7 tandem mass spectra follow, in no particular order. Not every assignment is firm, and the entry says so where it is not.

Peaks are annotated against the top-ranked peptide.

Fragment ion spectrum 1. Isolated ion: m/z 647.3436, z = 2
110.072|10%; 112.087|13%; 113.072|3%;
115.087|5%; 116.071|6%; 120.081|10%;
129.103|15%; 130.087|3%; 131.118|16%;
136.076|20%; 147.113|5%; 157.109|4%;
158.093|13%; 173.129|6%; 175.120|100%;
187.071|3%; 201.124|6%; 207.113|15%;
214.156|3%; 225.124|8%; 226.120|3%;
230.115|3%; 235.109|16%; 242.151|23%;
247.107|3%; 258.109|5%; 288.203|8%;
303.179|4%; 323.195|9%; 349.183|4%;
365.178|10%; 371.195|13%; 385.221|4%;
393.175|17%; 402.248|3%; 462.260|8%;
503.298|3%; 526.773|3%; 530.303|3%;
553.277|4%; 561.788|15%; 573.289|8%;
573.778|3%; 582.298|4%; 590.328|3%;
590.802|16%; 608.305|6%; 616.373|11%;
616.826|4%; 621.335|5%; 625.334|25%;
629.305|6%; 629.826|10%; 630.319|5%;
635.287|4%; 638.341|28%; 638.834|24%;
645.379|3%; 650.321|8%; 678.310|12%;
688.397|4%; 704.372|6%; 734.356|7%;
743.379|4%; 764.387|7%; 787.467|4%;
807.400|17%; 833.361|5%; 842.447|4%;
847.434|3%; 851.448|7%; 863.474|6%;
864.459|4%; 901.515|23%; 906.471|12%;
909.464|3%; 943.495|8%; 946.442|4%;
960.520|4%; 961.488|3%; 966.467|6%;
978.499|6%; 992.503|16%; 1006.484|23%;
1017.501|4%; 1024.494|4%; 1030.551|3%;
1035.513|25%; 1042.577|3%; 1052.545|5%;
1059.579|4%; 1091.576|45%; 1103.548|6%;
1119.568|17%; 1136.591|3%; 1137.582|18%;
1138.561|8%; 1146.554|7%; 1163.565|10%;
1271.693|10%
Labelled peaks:
112.087 imm(R-NH3)
157.109 y1-H2O
158.093 y1-NH3
175.120 y1
187.071 int. GE
214.156 a2
225.124 b2-NH3
242.151 b2
288.203 y2
365.178 a3
385.221 y3-NH3
393.175 b3
402.248 y3
503.298 y4
526.773 y9^2
590.802 y10^2
616.373 y5
638.341 prec-H2O^2
638.834 prec-NH3^2
678.310 b6
901.515 y8
1006.484 b9
1035.513 y9-NH3
1052.545 y9
1091.576 a10
1119.568 b10
1163.565 y10-NH3
Putative IDs:
1. IQEVGEITNLR plus a sodium ion in place of a proton (+21.982 Da), site not determined: 0.90
Neutral mass: 1292.673 Da

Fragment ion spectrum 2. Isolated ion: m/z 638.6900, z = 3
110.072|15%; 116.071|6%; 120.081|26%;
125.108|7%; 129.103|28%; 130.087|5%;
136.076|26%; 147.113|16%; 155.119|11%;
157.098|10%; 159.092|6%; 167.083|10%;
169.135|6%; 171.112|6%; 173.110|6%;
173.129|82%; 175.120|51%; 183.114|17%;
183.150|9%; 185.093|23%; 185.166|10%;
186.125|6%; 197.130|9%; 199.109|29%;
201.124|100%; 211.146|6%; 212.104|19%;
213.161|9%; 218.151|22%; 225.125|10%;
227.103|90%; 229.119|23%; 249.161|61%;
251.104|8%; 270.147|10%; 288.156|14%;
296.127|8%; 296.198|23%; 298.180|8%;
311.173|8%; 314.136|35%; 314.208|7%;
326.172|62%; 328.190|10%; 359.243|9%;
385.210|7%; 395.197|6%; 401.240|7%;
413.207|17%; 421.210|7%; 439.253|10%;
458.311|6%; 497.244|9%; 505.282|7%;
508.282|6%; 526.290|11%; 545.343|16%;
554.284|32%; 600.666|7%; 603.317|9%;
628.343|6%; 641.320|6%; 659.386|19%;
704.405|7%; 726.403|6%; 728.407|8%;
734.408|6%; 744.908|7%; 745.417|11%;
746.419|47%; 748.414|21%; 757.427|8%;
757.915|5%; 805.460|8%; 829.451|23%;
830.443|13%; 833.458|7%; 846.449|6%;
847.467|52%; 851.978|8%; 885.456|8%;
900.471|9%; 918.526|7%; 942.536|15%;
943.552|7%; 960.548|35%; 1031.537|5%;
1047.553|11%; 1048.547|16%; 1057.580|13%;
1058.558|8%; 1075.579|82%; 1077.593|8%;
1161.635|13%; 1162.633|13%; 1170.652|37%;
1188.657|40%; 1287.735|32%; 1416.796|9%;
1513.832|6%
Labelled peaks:
157.098 int. SP-CO
167.083 int. SP-H2O
173.129 a2
175.120 y1
183.114 b2-H2O
185.093 int. SP
185.166 int. VL-CO
199.109 int. PE-CO
201.124 b2
213.161 int. VL
227.103 int. PE
229.119 int. EV
270.147 int. SLS-H2O
288.156 int. SLS
296.127 int. SPE-H2O
296.198 b3-H2O
298.180 int. LSP
314.136 int. SPE
314.208 b3
326.172 int. PEV
328.190 int. VLD
385.210 int. SLSP
401.240 b4
413.207 int. SPEV
439.253 int. PEVL
458.311 y3
545.343 y4
554.284 int. PEVLD
659.386 y5
726.403 b7
728.407 y6-H2O
746.419 y6
748.414 y13-H2O^2
757.427 y13^2
829.451 y7-H2O
830.443 y7-NH3
847.467 y7
942.536 y8-H2O
960.548 y8
1057.580 y9-H2O
1058.558 y9-NH3
1075.579 y9
1170.652 y10-H2O
1188.657 y10
1287.735 y11
1513.832 y13
Putative IDs:
1. LSLSPEVLDLTSNSLK(+42.01)R: 0.90
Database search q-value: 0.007
Neutral mass: 1913.048 Da

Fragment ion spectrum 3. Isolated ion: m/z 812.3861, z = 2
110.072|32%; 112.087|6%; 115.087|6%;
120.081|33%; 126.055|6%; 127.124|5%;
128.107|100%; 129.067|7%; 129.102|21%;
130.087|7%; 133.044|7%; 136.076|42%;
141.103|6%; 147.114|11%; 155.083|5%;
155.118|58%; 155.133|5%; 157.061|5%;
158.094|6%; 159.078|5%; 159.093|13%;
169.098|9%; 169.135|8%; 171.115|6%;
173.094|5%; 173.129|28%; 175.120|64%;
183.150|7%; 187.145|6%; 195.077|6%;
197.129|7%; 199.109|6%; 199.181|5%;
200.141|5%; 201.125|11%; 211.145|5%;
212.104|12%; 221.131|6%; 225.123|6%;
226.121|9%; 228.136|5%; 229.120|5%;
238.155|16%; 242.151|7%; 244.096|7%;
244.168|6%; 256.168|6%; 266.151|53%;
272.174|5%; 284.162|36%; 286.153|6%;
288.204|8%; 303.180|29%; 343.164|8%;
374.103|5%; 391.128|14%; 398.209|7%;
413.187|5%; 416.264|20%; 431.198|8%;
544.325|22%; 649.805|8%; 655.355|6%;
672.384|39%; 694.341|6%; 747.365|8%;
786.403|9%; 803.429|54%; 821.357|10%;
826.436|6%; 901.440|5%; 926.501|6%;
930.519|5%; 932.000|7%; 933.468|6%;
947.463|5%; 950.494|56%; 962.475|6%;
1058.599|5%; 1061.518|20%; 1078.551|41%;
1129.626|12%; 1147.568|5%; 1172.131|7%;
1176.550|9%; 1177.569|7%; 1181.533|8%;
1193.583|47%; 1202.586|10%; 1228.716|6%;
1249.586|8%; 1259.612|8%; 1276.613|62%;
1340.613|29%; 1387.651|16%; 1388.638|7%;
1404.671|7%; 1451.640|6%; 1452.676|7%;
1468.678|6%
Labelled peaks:
112.087 imm(R-NH3)
120.081 imm(F)
128.107 a1
158.094 y1-NH3
175.120 y1
242.151 int. QL
244.096 int. DQ
256.168 a2
266.151 b2-H2O
284.162 b2
286.153 y2-NH3
303.180 y2
391.128 int. QM(+15.99)D
413.187 b3-H2O
416.264 y3
431.198 b3
544.325 y4
655.355 y5-NH3
672.384 y5
786.403 y6-NH3
803.429 y6
821.357 b6
933.468 y7-NH3
950.494 y7
1061.518 y8-NH3
1078.551 y8
1176.550 y9-NH3
1193.583 y9
1276.613 y10-CH4SO
1340.613 y10
1404.671 y11-CH4SO
1451.640 y11-NH3
1468.678 y11
Putative IDs:
1. (+42.01)-IQM(+15.99)DQFMQQLQR: 0.85
2. something else: 0.15
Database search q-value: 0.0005
Neutral mass: 1622.758 Da

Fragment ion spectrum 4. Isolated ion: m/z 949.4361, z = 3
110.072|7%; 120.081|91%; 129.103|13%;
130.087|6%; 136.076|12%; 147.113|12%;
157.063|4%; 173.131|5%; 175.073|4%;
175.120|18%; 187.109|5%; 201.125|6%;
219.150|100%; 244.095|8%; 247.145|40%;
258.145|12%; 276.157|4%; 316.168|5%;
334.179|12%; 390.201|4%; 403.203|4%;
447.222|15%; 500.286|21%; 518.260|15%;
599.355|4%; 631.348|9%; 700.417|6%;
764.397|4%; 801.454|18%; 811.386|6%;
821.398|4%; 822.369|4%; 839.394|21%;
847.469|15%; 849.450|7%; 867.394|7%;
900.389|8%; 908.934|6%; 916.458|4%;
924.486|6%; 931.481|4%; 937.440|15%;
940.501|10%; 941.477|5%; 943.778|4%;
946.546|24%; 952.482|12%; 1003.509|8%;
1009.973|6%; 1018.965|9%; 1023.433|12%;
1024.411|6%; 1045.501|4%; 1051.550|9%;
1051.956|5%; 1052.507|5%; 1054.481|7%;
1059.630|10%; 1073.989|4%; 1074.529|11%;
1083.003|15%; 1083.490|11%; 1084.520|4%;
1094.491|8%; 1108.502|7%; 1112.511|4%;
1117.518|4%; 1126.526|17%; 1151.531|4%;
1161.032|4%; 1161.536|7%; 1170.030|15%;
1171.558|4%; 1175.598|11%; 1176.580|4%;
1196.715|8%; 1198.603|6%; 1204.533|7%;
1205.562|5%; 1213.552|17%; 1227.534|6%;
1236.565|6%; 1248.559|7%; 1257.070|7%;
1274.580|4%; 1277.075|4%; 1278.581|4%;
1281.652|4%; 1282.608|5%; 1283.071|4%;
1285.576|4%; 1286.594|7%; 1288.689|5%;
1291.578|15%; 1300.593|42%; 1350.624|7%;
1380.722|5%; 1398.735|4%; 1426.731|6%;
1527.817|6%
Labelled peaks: -
Putative IDs: no reliable match
Neutral mass: 2845.286 Da

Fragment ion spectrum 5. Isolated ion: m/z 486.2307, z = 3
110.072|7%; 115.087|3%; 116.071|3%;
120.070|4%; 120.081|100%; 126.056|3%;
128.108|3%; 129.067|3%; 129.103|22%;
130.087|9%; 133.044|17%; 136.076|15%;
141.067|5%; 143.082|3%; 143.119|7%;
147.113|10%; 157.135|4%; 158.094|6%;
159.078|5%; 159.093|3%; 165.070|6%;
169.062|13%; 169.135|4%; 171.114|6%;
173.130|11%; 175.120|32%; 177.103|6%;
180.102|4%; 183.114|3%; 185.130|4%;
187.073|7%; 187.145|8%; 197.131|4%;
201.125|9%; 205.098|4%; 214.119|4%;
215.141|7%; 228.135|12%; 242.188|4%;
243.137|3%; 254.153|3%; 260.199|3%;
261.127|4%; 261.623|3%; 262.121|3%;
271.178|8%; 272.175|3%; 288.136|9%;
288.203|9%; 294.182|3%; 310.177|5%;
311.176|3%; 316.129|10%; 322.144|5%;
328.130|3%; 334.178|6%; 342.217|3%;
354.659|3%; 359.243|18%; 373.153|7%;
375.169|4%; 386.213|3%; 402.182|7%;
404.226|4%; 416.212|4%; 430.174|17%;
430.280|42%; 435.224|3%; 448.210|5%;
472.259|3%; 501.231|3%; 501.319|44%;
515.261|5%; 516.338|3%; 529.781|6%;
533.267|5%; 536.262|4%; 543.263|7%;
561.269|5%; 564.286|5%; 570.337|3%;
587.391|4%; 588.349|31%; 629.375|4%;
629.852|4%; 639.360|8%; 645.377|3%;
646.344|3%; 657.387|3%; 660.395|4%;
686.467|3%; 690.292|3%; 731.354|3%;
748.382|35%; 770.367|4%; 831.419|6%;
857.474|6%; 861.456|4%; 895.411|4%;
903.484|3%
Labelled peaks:
115.087 int. AA-CO
120.081 imm(F)
133.044 imm(C(cam))
143.082 int. AA
143.119 int. GL-CO
157.135 int. AI-CO
158.094 y1-NH3
159.078 a2
169.062 b2-H2O
171.114 int. GL
175.120 y1
177.103 int. GF-CO
185.130 int. AI
187.073 b2
205.098 int. GF
214.119 int. AAA
228.135 int. GGL
261.127 int. LM(+15.99)
262.121 int. GFG
271.178 y2-NH3
288.203 y2
316.129 b3-H2O
342.217 y3-NH3
359.243 y3
373.153 b4-H2O
375.169 int. GGLM(+15.99)
416.212 y8-CH4SO^2
430.174 b5-H2O
430.280 y4
448.210 y8^2
501.319 y5
533.267 y10^2
543.263 b6-H2O
561.269 b6
570.337 y6-H2O
588.349 y6
690.292 b7-H2O
731.354 y7-NH3
748.382 y7
831.419 y8-CH4SO
895.411 y8
Putative IDs:
1. EGFGGLM(+15.99)C(+57.02)SAAAIR at M+1: 0.99
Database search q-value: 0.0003
Neutral mass: 1455.670 Da (M+1 peak)

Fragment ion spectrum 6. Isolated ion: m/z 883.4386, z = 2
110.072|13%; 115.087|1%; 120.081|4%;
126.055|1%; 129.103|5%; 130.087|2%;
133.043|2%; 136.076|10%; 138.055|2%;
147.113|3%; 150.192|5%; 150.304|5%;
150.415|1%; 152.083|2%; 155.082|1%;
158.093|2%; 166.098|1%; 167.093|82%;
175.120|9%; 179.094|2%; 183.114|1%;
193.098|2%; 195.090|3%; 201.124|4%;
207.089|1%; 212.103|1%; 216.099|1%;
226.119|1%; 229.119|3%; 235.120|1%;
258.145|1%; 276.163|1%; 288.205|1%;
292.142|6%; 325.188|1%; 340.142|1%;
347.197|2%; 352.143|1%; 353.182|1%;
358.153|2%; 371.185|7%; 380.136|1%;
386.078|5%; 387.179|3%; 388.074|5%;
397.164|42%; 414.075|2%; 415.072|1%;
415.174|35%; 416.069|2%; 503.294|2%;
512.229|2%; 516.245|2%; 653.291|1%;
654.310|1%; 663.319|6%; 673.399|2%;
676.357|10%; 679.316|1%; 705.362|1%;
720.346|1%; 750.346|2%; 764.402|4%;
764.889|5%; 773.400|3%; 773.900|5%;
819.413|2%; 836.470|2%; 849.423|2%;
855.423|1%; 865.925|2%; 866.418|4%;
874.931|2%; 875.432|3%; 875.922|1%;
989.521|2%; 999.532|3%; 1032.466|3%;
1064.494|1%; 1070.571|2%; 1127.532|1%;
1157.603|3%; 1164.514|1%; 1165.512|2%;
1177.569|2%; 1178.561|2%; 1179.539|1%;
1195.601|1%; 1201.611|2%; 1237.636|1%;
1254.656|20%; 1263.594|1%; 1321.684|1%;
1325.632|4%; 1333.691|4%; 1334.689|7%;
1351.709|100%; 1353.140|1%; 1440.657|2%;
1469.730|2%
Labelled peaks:
110.072 imm(H)
136.076 imm(Y)
158.093 y1-NH3
175.120 y1
193.098 a2
216.099 int. SQ
258.145 int. AVS
288.205 y2
292.142 int. H(+57.02)P
353.182 int. PPSA
358.153 int. YH(+57.02)
387.179 a3
397.164 b3-H2O
415.174 b3
503.294 y4
512.229 b4
516.245 int. PPSAY
673.399 y6
676.357 y12^2
679.316 int. PPSAYY
764.402 y13-H2O^2
764.889 y13-NH3^2
773.400 y13^2
773.900 y13^2 13C
836.470 y7
874.931 prec-NH3^2
875.432 prec-NH3^2 13C
999.532 y8
1070.571 y9
1157.603 y10
1164.514 b10
1165.512 b10 13C
1237.636 y11-NH3
1254.656 y11
1263.594 b11
1333.691 y12-H2O
1334.689 y12-NH3
1351.709 y12
Putative IDs:
1. GYH(+57.02)PPSAYYAVSQLR: 0.75
2. something else: 0.25
Neutral mass: 1764.863 Da

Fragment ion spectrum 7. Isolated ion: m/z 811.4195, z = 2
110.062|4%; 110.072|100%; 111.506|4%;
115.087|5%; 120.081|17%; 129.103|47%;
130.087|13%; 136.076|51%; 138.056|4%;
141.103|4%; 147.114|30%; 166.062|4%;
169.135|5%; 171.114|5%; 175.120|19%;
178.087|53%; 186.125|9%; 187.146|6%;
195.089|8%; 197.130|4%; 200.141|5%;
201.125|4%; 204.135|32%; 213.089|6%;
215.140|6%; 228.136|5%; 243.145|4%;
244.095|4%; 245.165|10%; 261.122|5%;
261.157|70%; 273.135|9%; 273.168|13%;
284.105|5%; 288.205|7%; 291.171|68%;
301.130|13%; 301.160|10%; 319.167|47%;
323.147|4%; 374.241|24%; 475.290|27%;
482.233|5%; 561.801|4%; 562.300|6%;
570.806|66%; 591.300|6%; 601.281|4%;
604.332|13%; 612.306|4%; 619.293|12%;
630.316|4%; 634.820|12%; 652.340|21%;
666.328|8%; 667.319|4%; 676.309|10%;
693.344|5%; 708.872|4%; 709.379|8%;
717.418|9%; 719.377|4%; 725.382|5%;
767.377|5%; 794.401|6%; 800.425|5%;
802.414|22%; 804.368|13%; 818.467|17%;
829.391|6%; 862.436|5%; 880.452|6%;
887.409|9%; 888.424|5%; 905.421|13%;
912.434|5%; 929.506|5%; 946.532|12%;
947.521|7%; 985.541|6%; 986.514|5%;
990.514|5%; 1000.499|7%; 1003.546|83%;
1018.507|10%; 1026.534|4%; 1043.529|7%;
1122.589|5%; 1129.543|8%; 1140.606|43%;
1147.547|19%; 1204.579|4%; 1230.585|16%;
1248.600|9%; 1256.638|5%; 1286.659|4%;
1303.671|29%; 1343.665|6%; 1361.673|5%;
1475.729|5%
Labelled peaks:
110.072 imm(H)
129.103 y1-H2O
130.087 y1-NH3
136.076 imm(Y)
147.114 y1
171.114 int. LG
178.087 a1
186.125 y2-H2O
187.146 int. TL-CO
195.089 int. HG
197.130 int. TL-H2O
204.135 y2
215.140 int. TL
228.136 int. LGG
243.145 y3-H2O
261.157 y3
273.135 int. YH-CO
291.171 a2
301.130 int. YH
301.160 b2-H2O
319.167 b2
323.147 int. HGQ
374.241 y4
475.290 y5
482.233 b3
561.801 y11-H2O^2
570.806 y11^2
601.281 b4-H2O
604.332 y6
619.293 b4
652.340 y12^2
676.309 b5
717.418 y7
802.414 prec-H2O^2
804.368 b6
818.467 y8
887.409 b7-H2O
905.421 b7
929.506 y9-NH3
946.532 y9
985.541 y10-H2O
986.514 y10-NH3
990.514 a8
1000.499 b8-H2O
1003.546 y10
1018.507 b8
1122.589 y11-H2O
1129.543 b9-H2O
1140.606 y11
1147.547 b9
1230.585 b10-H2O
1248.600 b10
1303.671 y12
1343.665 b11-H2O
1361.673 b11
1475.729 b13
Putative IDs:
1. (+42.01)-YLYHGQTLETLGGK: 0.65
2. something else: 0.35
Neutral mass: 1620.824 Da

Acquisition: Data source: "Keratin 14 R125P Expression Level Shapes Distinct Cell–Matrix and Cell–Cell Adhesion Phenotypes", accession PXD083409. Organism of origin: Homo sapiens. Digestion of the proteins employed trypsin. Instrument = Q Exactive HF.